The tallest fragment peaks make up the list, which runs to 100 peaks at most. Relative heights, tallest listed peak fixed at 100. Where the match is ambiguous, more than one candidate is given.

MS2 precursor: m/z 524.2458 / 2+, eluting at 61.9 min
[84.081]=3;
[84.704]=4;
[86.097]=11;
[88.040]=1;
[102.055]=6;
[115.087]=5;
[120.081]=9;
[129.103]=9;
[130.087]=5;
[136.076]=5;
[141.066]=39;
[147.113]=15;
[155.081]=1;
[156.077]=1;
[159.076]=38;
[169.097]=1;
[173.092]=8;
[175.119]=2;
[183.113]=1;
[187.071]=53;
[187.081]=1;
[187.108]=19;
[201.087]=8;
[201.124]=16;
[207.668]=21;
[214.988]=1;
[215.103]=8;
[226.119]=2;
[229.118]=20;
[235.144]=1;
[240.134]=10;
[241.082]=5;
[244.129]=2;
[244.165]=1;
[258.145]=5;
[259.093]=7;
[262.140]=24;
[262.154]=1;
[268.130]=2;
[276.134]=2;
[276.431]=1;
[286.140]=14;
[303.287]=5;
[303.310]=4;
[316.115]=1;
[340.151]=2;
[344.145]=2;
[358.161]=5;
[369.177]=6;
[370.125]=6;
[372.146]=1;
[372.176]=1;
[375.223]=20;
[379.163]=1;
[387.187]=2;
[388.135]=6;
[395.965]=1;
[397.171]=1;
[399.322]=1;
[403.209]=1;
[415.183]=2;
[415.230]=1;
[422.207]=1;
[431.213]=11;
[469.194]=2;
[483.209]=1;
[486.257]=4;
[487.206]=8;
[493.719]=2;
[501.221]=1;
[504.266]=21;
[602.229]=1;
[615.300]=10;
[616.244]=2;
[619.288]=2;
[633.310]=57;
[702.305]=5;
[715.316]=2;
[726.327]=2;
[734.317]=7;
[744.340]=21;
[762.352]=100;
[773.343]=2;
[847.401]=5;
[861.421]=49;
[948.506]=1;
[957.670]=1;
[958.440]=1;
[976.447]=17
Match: ADVEEELDK
Posterior probability: 0.99
Not ruled out: none close
Monoisotopic mass: 1046.4768 Da
Precursor error: +0.3 ppm
Bond coverage: 8 of 8
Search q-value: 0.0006
Observed mass: 1046.477 Da
Order not fixed by the main ion series: none
Fragment ions: 147.113 y1 | 262.140 y2 | 375.223 y3 | 504.266 y4 | 633.310 y5 | 762.352 y6 | 861.421 y7 | 431.213 y7^2 | 976.447 y8 | 187.071 b2 | 286.140 b3 | 415.183 b4 | 129.103 y1-18 | 130.087 y1-17 | 244.129 y2-18 | 486.257 y4-18 | 615.300 y5-18 | 744.340 y6-18 | 422.207 y7-18^2 | 958.440 y8-18 | 268.130 b3-18 | 397.171 b4-18 | 159.076 a2 | 258.145 a3 | 387.187 a4 | 187.108 int. DV-28 | 201.124 int. VE-28 | 215.103 int. DV | 229.118 int. VE | 241.082 int. EE-18 | 259.093 int. EE | 340.151 int. VEE-18 | 344.145 int. DVE | 358.161 int. VEE | 370.125 int. EEE-18 | 372.176 int. EEL | 388.135 int. EEE | 487.206 int. VEEE | 501.221 int. EEEL | 84.081 K-17 immonium | 86.097 L/I immonium | 88.040 D immonium | 102.055 E immonium

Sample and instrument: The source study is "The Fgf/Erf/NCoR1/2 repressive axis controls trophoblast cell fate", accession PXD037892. The origin of the sample is Mus musculus. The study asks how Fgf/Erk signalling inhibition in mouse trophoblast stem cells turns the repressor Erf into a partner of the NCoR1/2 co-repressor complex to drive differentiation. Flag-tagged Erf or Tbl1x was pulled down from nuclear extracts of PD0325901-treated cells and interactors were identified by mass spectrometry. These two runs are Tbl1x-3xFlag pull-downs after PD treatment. The sample: strain: TSGFP trophoblast stem cell line; material: trophoblast stem cells; genotype: Tbl1x-3xFlag overexpression; treatment: PD0325901; dose: 3 µM; extract: anti-FLAG co-immunoprecipitation of nuclear extract, on-bead digest; method: Q Exactive HF. Cleavage enzyme: trypsin. Fragmented by HCD.